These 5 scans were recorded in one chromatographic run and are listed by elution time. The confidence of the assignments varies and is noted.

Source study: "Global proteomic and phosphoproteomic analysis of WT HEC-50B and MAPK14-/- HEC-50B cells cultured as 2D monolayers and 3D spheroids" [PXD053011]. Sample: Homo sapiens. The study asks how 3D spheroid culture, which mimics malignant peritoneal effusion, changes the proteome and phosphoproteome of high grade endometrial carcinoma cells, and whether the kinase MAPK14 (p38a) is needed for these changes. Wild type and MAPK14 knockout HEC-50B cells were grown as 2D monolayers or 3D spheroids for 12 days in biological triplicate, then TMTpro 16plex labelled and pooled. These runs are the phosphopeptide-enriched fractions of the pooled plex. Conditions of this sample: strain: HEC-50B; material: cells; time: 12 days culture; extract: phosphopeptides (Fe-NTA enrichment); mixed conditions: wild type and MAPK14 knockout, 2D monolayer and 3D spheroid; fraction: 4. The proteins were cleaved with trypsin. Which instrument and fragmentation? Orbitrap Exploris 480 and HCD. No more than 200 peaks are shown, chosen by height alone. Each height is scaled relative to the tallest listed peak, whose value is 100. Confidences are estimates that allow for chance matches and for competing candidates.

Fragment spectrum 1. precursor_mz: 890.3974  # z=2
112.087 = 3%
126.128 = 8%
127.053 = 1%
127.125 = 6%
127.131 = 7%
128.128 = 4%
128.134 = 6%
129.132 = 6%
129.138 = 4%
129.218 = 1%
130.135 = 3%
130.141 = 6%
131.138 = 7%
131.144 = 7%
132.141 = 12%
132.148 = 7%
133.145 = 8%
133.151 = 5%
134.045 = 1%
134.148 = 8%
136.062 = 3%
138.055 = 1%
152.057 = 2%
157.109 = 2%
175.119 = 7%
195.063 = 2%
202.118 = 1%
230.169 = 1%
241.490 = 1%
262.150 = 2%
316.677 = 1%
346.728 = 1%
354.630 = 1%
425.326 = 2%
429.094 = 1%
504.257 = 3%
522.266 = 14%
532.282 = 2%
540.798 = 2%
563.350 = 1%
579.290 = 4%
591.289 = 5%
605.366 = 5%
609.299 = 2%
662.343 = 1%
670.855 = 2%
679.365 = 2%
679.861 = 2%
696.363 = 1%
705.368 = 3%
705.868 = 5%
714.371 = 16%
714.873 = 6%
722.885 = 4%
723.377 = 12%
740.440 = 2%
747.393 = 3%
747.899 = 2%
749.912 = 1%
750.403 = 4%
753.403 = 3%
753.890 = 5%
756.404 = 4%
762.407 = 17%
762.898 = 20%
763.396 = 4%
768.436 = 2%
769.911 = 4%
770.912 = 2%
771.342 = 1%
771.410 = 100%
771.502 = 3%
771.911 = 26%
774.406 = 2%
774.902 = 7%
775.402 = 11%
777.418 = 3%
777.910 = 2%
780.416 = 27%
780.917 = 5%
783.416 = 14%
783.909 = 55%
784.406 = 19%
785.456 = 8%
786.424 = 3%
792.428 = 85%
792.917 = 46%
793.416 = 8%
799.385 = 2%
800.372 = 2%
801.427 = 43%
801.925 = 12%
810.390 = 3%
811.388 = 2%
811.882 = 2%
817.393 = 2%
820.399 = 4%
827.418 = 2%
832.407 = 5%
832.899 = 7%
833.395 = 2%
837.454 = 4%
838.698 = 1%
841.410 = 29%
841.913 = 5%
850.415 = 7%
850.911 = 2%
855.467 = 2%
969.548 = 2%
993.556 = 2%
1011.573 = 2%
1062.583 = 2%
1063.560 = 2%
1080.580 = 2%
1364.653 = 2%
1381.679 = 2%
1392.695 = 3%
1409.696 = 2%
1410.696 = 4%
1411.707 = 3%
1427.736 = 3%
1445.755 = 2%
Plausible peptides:
  (tmtpro)-GSRYS(ph)RS(ph)PYSR (weak)
  (tmtpro)-GSRYSRS(ph)PYS(ph)R (very weak)
  (tmtpro)-GSRYS(ph)RSPYS(ph)R (very weak)
Same sequence; the site is what is uncertain.
Species: Homo sapiens
Labelled peaks for the first candidate: 841.410 -> parent-H3PO4++, 522.266 -> y4, 132.141 -> reporter, 134.148 -> reporter, 126.128 -> reporter, 133.145 -> reporter, 127.131 -> reporter, 175.119 -> y1, 132.148 -> reporter, 131.144 -> reporter, 131.138 -> reporter, 130.141 -> reporter, 127.125 -> reporter, 129.132 -> reporter, 128.134 -> reporter, 133.151 -> reporter, 841.913 -> parent-H3PO4++ isotope, 605.366 -> b3, 591.289 -> y5-H3PO4, 129.138 -> reporter, 837.454 -> b5-H3PO4, 128.128 -> reporter, 112.087 -> R-NH3 immonium, 504.257 -> y4-H2O, 130.135 -> reporter, 747.393 -> y6-H3PO4, 993.556 -> b6-H3PO4, 768.436 -> b4, 157.109 -> y1-H2O, 740.440 -> a4, 262.150 -> y2

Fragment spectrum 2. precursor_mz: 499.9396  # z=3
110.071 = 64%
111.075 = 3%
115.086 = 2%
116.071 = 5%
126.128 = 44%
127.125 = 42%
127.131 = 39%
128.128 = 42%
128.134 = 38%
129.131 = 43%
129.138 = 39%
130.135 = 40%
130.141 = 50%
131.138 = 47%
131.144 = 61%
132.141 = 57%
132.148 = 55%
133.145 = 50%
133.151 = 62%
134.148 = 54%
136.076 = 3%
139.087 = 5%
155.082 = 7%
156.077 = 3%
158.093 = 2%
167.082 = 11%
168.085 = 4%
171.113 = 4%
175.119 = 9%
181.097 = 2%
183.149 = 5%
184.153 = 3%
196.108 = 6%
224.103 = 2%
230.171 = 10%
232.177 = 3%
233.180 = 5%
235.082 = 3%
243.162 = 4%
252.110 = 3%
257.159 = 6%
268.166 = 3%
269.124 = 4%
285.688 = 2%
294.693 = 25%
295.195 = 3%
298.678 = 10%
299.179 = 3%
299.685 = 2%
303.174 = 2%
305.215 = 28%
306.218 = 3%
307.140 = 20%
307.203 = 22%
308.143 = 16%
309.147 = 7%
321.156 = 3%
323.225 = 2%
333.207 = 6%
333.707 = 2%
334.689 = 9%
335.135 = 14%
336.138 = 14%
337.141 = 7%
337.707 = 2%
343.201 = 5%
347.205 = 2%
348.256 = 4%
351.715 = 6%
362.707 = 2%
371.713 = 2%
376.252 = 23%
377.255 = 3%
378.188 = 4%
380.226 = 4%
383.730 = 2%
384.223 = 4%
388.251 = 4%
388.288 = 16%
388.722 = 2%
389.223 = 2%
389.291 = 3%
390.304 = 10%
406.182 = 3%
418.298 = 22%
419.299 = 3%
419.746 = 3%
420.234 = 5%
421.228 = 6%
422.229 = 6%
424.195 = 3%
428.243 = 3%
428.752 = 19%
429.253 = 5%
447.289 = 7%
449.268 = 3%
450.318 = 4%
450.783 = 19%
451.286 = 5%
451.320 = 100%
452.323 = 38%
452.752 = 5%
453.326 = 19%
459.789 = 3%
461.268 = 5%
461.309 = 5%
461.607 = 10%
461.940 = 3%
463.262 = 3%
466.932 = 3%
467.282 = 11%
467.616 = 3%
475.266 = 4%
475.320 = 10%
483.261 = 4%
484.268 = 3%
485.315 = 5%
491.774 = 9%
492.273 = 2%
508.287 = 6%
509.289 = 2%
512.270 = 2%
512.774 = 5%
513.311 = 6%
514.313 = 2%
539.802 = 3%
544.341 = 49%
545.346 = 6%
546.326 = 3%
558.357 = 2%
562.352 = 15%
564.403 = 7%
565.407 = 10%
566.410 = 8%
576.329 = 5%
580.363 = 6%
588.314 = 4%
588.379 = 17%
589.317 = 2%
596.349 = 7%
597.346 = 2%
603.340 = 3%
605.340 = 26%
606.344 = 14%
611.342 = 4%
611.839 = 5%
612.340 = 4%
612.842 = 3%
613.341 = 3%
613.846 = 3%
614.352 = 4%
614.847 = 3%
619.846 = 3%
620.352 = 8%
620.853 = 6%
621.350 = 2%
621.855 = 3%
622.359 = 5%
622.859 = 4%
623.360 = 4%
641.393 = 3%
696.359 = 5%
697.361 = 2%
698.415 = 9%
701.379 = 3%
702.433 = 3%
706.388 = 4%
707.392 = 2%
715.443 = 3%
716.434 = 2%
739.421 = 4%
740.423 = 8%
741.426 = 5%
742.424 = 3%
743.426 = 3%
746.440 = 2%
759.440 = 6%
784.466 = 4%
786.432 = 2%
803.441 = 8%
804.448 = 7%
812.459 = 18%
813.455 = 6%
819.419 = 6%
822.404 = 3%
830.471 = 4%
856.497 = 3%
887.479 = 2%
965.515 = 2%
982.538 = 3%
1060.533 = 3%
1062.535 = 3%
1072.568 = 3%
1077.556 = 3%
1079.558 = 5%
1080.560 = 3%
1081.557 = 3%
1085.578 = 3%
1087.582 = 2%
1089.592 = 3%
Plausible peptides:
  (tmtpro)-IGS(ph)PGNHK(tmtpro) (very strong)
Modifications: a TMTpro tag on the N-terminus, phosphorylation on S3 and a TMTpro tag on K8 | Share of listed intensity explained: 63% | Bond coverage: 7 of 7 | Species: Homo sapiens
Labelled peaks: 451.320 -> y1, 110.071 -> H immonium, 133.151 -> reporter, 131.144 -> reporter, 132.141 -> reporter, 132.148 -> reporter, 134.148 -> reporter, 133.145 -> reporter, 130.141 -> reporter, 544.341 -> b3-H3PO4, 131.138 -> reporter, 126.128 -> reporter, 129.131 -> reporter, 127.125 -> reporter, 128.128 -> reporter, 130.135 -> reporter, 129.138 -> reporter, 127.131 -> reporter, 452.323 -> y1 isotope, 128.134 -> reporter, 305.215 -> tag ion, 294.693 -> y2++, 418.298 -> b1, 453.326 -> y1 2nd isotope, 428.752 -> y5++, 812.459 -> b6-H3PO4, 588.379 -> y2, 467.282 -> parent-H3PO4+++, 475.320 -> b2, 390.304 -> a1, 698.415 -> b5-H3PO4, 491.774 -> y7-H3PO4++, 155.082 -> int PG, 351.715 -> y3++, 759.440 -> y4, 545.346 -> b3-H3PO4 isotope, 420.234 -> y5-NH3++, 343.201 -> y3-NH3++, 429.253 -> y5++ isotope, 475.266 -> b7-H3PO4++, 380.226 -> y4++, 269.124 -> int PGN, 295.195 -> y2++ isotope, 406.182 -> int PGNH, 467.616 -> parent-H3PO4+++ isotope, 463.262 -> y6-H3PO4++, 641.393 -> b4-H3PO4, 306.218 -> tag ion isotope, 111.075 -> H immonium isotope, 982.538 -> y7-H3PO4, 419.299 -> b1 isotope, 856.497 -> y5, 252.110 -> int NH, 492.273 -> y7-H3PO4++ isotope, 371.713 -> y4-NH3++

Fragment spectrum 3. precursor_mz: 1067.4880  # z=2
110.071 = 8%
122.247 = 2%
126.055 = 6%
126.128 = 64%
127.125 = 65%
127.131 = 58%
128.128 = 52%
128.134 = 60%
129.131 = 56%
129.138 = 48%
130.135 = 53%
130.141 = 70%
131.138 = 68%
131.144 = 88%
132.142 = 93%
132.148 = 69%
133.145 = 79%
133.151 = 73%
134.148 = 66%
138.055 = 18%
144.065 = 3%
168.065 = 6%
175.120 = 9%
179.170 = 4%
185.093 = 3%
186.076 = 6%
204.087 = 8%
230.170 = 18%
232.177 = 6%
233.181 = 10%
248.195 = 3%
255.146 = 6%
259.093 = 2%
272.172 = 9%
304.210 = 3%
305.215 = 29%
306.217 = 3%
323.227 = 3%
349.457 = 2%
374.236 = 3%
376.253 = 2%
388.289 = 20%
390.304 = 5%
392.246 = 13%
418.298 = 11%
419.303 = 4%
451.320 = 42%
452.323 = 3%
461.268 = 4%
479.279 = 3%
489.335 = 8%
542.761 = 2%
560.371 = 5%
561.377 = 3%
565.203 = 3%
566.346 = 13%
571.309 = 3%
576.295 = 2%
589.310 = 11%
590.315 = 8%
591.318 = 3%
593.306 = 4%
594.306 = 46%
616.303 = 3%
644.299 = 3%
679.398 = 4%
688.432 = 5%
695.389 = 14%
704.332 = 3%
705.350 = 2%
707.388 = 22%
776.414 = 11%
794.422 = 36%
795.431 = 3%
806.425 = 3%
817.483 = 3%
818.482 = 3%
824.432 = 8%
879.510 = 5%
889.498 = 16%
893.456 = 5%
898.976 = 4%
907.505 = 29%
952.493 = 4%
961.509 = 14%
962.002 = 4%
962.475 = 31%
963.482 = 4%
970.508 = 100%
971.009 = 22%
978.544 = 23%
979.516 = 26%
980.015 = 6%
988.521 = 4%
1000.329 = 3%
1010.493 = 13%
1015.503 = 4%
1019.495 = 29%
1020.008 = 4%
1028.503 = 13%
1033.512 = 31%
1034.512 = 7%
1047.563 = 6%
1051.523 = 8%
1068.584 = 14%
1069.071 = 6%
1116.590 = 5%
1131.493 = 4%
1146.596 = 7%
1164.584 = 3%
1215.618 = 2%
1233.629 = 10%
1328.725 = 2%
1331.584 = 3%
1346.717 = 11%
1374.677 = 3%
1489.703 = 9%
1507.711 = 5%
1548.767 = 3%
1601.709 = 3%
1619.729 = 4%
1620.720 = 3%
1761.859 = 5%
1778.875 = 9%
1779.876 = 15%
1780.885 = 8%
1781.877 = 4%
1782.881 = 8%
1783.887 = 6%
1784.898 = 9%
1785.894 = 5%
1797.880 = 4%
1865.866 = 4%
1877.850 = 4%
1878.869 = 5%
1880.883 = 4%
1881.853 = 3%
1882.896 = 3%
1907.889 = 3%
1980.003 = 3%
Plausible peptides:
  (tmtpro)-LAAQES(ph)SETEDMSVPR (weak)
  (tmtpro)-LAAQESS(ph)ETEDMSVPR (very weak)
  (tmtpro)-LAAQESSET(ph)EDMSVPR (very weak)
Same sequence; the site is what is uncertain.
Species: Homo sapiens
Labelled peaks for the first candidate: 132.142 -> reporter, 131.144 -> reporter, 133.145 -> reporter, 133.151 -> reporter, 130.141 -> reporter, 132.148 -> reporter, 131.138 -> reporter, 134.148 -> reporter, 127.125 -> reporter, 126.128 -> reporter, 128.134 -> reporter, 127.131 -> reporter, 129.131 -> reporter, 130.135 -> reporter, 128.128 -> reporter, 129.138 -> reporter, 305.215 -> tag ion, 589.310 -> y5, 418.298 -> b1, 272.172 -> y2, 175.120 -> y1, 489.335 -> b2, 590.315 -> y5 isotope, 255.146 -> y2-NH3, 560.371 -> b3, 688.432 -> b4, 390.304 -> a1, 419.303 -> b1 isotope, 591.318 -> y5 2nd isotope, 561.377 -> b3 isotope, 571.309 -> y5-H2O, 704.332 -> y6, 306.217 -> tag ion isotope, 817.483 -> b5

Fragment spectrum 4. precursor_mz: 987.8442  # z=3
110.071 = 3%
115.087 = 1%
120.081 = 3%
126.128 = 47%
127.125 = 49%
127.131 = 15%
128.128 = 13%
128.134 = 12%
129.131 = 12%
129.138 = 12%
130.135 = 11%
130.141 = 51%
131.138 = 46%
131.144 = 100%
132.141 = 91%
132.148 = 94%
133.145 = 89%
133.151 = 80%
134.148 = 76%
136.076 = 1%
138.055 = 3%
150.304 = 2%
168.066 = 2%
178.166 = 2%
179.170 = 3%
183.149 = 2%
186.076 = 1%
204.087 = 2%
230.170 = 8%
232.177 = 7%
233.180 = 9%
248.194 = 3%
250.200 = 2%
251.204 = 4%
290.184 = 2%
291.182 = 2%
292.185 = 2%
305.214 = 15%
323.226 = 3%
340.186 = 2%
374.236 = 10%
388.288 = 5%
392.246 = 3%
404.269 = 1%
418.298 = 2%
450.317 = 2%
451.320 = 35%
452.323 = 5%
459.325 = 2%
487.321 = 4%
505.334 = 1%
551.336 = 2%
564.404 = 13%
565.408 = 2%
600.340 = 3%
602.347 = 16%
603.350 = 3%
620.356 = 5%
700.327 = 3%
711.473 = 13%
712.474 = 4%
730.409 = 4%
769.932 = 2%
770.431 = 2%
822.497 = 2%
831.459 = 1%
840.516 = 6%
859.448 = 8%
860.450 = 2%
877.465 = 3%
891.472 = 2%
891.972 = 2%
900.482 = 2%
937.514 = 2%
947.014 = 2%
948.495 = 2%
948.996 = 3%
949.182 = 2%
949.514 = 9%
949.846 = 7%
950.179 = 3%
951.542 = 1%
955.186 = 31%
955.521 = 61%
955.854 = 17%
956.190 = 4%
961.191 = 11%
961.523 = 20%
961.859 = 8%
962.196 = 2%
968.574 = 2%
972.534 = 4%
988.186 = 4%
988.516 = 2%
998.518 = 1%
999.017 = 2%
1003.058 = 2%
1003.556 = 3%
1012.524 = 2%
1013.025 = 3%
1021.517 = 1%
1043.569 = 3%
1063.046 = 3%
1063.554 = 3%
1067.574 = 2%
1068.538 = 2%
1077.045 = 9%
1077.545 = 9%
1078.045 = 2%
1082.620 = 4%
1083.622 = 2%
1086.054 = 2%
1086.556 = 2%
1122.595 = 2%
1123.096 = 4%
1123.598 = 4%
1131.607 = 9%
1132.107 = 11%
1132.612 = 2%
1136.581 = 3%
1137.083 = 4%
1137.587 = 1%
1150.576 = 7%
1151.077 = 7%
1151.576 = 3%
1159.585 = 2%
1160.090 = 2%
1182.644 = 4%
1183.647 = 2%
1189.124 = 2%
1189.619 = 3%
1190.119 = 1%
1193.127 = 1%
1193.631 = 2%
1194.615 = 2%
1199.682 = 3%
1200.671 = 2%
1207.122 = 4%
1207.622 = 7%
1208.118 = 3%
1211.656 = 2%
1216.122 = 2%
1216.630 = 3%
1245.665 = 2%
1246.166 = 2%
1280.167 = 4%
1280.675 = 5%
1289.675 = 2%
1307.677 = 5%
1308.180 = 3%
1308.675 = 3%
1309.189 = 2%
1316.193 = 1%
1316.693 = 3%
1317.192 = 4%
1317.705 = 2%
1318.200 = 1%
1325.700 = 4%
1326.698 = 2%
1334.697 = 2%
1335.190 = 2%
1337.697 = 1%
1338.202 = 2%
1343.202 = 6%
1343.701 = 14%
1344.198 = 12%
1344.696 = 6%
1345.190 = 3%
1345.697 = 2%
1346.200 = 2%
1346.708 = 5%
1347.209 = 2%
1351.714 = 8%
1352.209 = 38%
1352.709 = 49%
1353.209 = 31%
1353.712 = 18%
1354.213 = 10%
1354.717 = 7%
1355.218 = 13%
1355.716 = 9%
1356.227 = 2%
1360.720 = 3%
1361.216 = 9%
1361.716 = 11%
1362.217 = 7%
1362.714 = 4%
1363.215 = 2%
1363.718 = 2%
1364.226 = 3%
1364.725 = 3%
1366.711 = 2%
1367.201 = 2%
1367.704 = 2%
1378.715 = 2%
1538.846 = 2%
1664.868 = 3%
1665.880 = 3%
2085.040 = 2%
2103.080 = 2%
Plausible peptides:
  (tmtpro)-S(ph)LDQEIARPLENENQEFLK(tmtpro) (very strong)
Modifications: a TMTpro tag on the N-terminus, phosphorylation on S1 and a TMTpro tag on K19 | Share of listed intensity explained: 69% | Bond coverage: 14 of 18 | Species: Homo sapiens
Labelled peaks: 131.144 -> reporter, 132.148 -> reporter, 132.141 -> reporter, 133.145 -> reporter, 133.151 -> reporter, 134.148 -> reporter, 955.521 -> parent-H3PO4+++ isotope, 130.141 -> reporter, 127.125 -> reporter, 126.128 -> reporter, 131.138 -> reporter, 451.320 -> y1, 955.186 -> parent-H3PO4+++, 955.854 -> parent-H3PO4+++ 2nd isotope, 602.347 -> b3-H3PO4, 127.131 -> reporter, 305.214 -> tag ion, 128.128 -> reporter, 564.404 -> y2, 711.473 -> y3, 129.138 -> reporter, 128.134 -> reporter, 129.131 -> reporter, 1132.107 -> y16++ isotope, 130.135 -> reporter, 1077.045 -> b16-H3PO4++, 1077.545 -> b16-H3PO4++ isotope, 1131.607 -> y16++, 859.448 -> b5-H3PO4, 1150.576 -> b17-H3PO4++, 1151.077 -> b17-H3PO4++ isotope, 1207.622 -> b18-H3PO4++ isotope, 840.516 -> y4, 1307.677 -> y8-H2O, 452.323 -> y1 isotope, 956.190 -> parent-H3PO4+++ 3rd isotope, 1123.096 -> y16-NH3++, 972.534 -> b6-H3PO4, 1325.700 -> y8, 1082.620 -> y6, 1123.598 -> y16-NH3++ isotope, 712.474 -> y3 isotope, 1207.122 -> b18-H3PO4++, 730.409 -> b4-H3PO4, 487.321 -> b2-H3PO4, 1043.569 -> b7-H3PO4, 700.327 -> b3, 1013.025 -> b15-H3PO4++ isotope, 1151.576 -> b17-H3PO4++ 2nd isotope, 120.081 -> F immonium, 1003.556 -> y14++ isotope, 600.340 -> b8-H3PO4++, 1664.868 -> y11, 1199.682 -> b8-H3PO4, 948.996 -> b14-H3PO4++ isotope, 1208.118 -> b18-H3PO4++ 2nd isotope, 1665.880 -> y11 isotope, 603.350 -> b3-H3PO4 isotope, 1189.619 -> y17++ isotope, 1308.675 -> y8-H2O isotope, 1003.058 -> y14++, 1326.698 -> y8 isotope, 1012.524 -> b15-H3PO4++, 1078.045 -> b16-H3PO4++ 2nd isotope, 948.495 -> b14-H3PO4++, 968.574 -> y5, 1132.612 -> y16++ 2nd isotope, 565.408 -> y2 isotope, 1083.622 -> y6 isotope, 1067.574 -> y15++, 1122.595 -> y16-H2O++, 769.932 -> b11-H3PO4++, 860.450 -> b5-H3PO4 isotope, 1246.166 -> y18++ isotope, 340.186 -> int PLE, 891.972 -> b13-H3PO4++ isotope, 770.431 -> b11-H3PO4++ isotope, 1189.124 -> y17++, 1211.656 -> y7, 1538.846 -> b11-H3PO4, 1245.665 -> y18++, 891.472 -> b13-H3PO4++, 937.514 -> y13-H2O++, 822.497 -> y4-H2O, 1190.119 -> y17++ 2nd isotope, 951.542 -> y5-NH3

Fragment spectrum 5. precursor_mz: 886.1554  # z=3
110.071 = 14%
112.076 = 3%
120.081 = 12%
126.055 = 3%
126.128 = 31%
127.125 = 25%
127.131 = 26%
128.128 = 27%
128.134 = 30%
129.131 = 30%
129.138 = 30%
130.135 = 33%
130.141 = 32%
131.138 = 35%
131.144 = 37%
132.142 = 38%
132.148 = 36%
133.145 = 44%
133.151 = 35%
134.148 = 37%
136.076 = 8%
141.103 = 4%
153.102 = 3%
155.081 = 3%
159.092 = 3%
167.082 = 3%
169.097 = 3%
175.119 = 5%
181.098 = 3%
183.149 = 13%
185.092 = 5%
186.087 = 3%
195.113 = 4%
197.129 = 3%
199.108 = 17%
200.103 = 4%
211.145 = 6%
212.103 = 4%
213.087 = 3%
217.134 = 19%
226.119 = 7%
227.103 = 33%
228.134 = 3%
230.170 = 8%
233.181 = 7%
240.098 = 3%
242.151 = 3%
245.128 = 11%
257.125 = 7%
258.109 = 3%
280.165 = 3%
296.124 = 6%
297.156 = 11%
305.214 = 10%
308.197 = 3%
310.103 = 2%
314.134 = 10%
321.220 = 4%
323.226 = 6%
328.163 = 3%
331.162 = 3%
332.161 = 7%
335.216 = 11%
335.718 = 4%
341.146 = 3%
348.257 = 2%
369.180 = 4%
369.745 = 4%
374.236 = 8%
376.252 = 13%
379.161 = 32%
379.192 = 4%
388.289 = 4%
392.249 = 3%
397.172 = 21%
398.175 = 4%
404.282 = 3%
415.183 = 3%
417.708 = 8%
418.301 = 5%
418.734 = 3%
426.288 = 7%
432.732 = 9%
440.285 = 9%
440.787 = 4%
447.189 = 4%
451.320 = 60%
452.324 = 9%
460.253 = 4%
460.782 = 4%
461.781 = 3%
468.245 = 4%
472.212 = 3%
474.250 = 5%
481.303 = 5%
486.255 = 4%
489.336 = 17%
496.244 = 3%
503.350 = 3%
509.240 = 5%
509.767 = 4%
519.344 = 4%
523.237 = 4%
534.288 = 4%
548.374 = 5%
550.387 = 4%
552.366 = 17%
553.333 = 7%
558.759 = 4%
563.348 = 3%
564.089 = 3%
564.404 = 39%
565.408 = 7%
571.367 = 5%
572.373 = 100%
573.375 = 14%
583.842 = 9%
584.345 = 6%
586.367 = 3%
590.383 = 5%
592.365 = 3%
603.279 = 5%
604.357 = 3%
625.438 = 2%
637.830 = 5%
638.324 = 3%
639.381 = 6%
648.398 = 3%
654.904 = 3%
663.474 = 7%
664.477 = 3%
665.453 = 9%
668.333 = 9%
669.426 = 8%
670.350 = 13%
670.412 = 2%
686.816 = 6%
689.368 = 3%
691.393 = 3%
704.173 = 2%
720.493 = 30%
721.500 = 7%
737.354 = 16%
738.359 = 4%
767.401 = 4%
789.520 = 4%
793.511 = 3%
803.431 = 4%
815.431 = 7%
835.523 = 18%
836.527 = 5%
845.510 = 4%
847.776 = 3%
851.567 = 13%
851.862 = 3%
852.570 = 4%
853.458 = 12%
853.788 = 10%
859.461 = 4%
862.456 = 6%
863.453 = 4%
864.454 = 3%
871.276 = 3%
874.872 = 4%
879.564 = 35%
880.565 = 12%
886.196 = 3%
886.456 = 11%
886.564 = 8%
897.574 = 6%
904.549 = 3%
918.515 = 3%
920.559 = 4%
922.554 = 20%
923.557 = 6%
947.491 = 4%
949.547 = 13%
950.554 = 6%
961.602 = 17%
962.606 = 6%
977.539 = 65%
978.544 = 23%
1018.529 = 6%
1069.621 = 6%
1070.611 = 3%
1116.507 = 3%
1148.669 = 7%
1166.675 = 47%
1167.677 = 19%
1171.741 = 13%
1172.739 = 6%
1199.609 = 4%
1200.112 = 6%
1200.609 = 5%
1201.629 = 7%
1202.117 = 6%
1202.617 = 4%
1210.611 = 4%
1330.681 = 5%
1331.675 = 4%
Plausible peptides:
  (tmtpro)-S(ph)PVS(ph)PLAAQGIPLPAQLTK(tmtpro) (strong)
Modifications: a TMTpro tag on the N-terminus, phosphorylation on S1, phosphorylation on S4 and a TMTpro tag on K19 | Share of listed intensity explained: 36% | Bond coverage: 9 of 18 | Species: Homo sapiens
Labelled peaks: 451.320 -> y1, 133.145 -> reporter, 132.142 -> reporter, 134.148 -> reporter, 131.144 -> reporter, 132.148 -> reporter, 133.151 -> reporter, 131.138 -> reporter, 130.135 -> reporter, 130.141 -> reporter, 126.128 -> reporter, 128.134 -> reporter, 129.138 -> reporter, 129.131 -> reporter, 128.128 -> reporter, 127.131 -> reporter, 127.125 -> reporter, 961.602 -> y6, 552.366 -> y2, 737.354 -> b4-H3PO4, 1171.741 -> y8, 305.214 -> tag ion, 665.453 -> y3, 668.333 -> b3, 452.324 -> y1 isotope, 962.606 -> y6 isotope, 1018.529 -> b7-H3PO4, 1172.739 -> y8 isotope, 481.303 -> y6++, 947.491 -> b6-H3PO4, 738.359 -> b4-H3PO4 isotope, 793.511 -> y4, 586.367 -> y8++, 1116.507 -> b7, 472.212 -> b1
Probably co-isolated: (tmtpro)-AIT(ph)PPLPESTVPFSNGVLK(tmtpro) (3+), giving 489.336 -> b2, 564.404 -> y2, 663.474 -> y3, 670.350 -> b3, 720.493 -> y4, 767.401 -> b4, 864.454 -> b5, 977.539 -> b6